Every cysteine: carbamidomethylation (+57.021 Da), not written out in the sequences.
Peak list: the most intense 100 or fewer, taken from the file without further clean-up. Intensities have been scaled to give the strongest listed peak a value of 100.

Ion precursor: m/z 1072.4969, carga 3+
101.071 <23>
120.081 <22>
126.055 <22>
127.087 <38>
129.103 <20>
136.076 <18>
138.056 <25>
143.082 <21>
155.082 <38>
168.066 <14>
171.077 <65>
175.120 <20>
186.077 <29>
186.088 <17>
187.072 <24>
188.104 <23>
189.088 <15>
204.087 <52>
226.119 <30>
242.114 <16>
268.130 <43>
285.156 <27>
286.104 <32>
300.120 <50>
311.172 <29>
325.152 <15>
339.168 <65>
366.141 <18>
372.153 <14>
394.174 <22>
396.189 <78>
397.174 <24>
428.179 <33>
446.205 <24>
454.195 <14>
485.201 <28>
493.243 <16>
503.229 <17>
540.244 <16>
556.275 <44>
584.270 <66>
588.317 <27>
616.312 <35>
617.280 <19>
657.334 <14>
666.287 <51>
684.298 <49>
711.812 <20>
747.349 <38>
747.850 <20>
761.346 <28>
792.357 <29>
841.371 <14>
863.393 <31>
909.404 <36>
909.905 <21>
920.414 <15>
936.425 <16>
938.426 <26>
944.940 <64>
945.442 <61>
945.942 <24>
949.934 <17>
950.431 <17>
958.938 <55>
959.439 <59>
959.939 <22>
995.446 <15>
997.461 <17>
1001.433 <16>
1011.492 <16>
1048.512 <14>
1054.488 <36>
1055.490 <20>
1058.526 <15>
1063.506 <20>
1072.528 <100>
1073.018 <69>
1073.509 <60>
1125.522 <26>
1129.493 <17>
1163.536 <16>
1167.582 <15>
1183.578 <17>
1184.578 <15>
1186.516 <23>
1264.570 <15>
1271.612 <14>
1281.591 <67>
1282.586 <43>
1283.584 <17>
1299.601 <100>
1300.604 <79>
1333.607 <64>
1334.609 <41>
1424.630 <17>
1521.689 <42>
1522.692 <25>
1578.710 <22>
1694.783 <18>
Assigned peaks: no assignments
Match: unidentified

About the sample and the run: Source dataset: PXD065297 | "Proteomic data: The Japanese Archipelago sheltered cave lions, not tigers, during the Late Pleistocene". Conditions of this sample: organism: Panthera tigris; material: bone; setting: modern museum specimen; extract: ammonium bicarbonate extraction, trypsin digestion. Digestion: trypsin. Instrument and fragmentation method: Orbitrap Exploris 480, HCD.